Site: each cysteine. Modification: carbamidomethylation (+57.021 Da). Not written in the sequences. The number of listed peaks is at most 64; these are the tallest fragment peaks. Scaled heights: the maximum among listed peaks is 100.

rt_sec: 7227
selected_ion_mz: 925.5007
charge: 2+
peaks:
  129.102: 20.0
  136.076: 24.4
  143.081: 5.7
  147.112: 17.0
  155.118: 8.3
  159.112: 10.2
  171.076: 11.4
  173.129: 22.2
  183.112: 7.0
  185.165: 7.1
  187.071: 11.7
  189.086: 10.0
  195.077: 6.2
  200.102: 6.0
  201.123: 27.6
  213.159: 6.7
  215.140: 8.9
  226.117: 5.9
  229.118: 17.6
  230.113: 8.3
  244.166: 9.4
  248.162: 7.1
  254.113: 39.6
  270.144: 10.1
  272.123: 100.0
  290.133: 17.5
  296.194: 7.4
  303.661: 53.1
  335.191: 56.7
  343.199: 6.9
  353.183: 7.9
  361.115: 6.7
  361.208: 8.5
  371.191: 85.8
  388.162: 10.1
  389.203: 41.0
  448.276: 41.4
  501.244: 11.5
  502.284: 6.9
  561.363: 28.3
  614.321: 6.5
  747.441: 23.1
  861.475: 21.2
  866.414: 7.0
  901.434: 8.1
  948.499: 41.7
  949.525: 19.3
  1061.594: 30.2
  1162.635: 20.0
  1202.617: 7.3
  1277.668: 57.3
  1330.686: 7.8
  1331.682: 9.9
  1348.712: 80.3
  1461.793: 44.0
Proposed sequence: TSTVIADTISNWLISTK
ID confidence: 99%
Formula: C82H136N20O28
Explained intensity: 76%
Bond coverage: 15 of 16
Species: Streptococcus mutans
Peak assignments: y_1-H2O at 129.102; y_1 at 147.112; b_2-H2O at 171.076; int(TV-CO) at 173.129; int(TV-H2O) at 183.112; int(VI-CO) at 185.165; int(AD) at 187.071; b_2 at 189.086; int(TV) at 201.123; int(VI) at 213.159; int(TI) at 215.140; y_2 at 248.162; b_3-H2O at 272.123; b_3 at 290.133; y_3 at 335.191; a_4 at 361.208; b_4-H2O at 371.191; int(SNW) at 388.162; b_4 at 389.203; y_4 at 448.276; int(ISNW) at 501.244; b_5 at 502.284; y_5 at 561.363; y_6 at 747.441; y_7 at 861.475; y_8 at 948.499; y_9 at 1061.594; y_10 at 1162.635; y_11 at 1277.668; y_12-H2O at 1330.686; y_12-NH3 at 1331.682; y_12 at 1348.712; y_13 at 1461.793

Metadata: The sample comes from Streptococcus mutans serotype C. The digestion used trypsin. Acquired on Q Exactive HF.